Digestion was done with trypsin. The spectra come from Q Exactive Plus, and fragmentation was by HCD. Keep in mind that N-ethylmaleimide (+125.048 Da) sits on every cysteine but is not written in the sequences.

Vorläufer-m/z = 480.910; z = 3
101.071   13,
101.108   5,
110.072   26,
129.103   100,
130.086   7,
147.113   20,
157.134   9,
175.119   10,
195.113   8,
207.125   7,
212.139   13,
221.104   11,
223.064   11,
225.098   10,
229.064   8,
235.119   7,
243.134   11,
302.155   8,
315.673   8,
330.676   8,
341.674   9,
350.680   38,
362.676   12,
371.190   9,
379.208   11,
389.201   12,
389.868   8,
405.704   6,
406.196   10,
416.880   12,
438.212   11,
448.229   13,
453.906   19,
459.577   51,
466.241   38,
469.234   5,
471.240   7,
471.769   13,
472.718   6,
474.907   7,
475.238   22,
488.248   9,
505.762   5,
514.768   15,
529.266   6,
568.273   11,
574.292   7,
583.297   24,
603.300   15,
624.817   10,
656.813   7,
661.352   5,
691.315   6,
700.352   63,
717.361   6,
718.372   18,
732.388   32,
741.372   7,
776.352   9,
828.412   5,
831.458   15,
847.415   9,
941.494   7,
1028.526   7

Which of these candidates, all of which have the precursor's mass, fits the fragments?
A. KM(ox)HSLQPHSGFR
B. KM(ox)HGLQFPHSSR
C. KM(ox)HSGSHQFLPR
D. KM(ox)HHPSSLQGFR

KM(ox)HSLQPHSGFR, choice A.

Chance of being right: 99%
Fragment ions:
mz,ion
101.071,Q immonium
101.108,a1+
110.072,H immonium
175.119,y1+
207.125,int PH-CO
212.139,b2-CH4SO+
225.098,int HS
235.119,int PH
302.155,y5++
341.674,y6-H2O++
350.680,y6++
362.676,b6-NH3++
371.190,b6++
379.208,y3+
389.201,y10+++
405.704,y7-H2O++
406.196,y7-NH3++
438.212,y11+++
448.229,y4-H2O+
459.577,precursor-CH4SO+++
466.241,y4+
474.907,precursor-H2O+++
475.238,precursor-NH3+++
488.248,b8++
505.762,y9-H2O++
514.768,y9++
574.292,y10-H2O++
583.297,y10++
603.300,y5+
624.817,y11-CH4SO++
656.813,y11++
700.352,y6+
741.372,b6+
828.412,y7+
941.494,y8+
1028.526,y9+